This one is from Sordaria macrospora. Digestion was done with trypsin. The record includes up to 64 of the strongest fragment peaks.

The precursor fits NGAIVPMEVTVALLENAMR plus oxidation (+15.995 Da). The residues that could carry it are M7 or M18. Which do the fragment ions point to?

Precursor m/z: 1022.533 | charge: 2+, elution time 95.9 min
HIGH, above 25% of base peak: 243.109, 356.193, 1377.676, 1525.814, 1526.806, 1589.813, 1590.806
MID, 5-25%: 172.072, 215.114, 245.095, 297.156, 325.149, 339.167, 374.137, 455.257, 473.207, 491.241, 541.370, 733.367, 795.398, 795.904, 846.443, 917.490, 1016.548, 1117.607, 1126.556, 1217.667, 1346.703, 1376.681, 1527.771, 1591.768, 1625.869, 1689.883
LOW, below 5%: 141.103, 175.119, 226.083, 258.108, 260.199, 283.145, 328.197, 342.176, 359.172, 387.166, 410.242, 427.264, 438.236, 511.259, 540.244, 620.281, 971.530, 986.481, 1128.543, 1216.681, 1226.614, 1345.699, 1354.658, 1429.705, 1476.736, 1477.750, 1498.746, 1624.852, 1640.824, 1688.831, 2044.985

Evidence: y6 at 733.367, y8 at 917.490 and y10 at 1117.607. Fits M7. Does not fit M18. Answer: M7 (NGAIVPM(ox)EVTVALLENAMR).

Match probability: 99%
Assigned peaks: b2 (172.072), y1 (175.119), a3 (215.114), b3-NH3 (226.083), b3 (243.109), a4 (328.197), b4-NH3 (339.167), b4 (356.193), int. PM(ox)E (374.137), a5 (427.264), b5-NH3 (438.236), b5 (455.257), int. VPM(ox)E (473.207), y4 (491.241), y5 (620.281), y6 (733.367), y14²⁺ (795.398), y7 (846.443), y8 (917.490), y9 (1016.548), y10 (1117.607), y11 (1216.681), y12 (1345.699), y14-CH4SO (1525.814), y14 (1589.813)